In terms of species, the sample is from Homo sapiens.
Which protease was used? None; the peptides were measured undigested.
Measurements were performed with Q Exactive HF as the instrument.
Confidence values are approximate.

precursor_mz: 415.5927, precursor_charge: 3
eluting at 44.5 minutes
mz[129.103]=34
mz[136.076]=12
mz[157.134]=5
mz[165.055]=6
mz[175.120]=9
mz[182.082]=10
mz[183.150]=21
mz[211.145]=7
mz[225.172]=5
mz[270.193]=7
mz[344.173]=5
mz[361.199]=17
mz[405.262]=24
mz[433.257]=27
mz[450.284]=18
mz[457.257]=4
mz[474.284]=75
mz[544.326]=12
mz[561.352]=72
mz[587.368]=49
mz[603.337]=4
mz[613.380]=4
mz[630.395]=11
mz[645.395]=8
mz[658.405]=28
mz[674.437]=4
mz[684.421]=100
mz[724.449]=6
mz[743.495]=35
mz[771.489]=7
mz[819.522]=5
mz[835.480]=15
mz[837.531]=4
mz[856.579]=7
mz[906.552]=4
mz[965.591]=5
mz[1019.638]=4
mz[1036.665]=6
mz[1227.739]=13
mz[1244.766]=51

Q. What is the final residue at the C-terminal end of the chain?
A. Arginine (R).

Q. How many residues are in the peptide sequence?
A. 9 residues long.

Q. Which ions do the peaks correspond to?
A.
175.120: y1+ +R
361.199: y2+ +W
474.284: y3+ +L
587.368: y4+ +I
684.421: y5+ +P
270.193: b2+ +RL
433.257: b3+ +Y
561.352: b4+ +K
658.405: b5+ +P
771.489: b6+ +I
344.173: y2-NH3+
457.257: y3-NH3+
544.326: b4-NH3+
405.262: a3+
743.495: a6+
1244.766: parent+
183.150: int(PI-CO)
211.145: int(PI)
136.076: imm Y

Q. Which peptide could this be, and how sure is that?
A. RLYKPILWR (99%)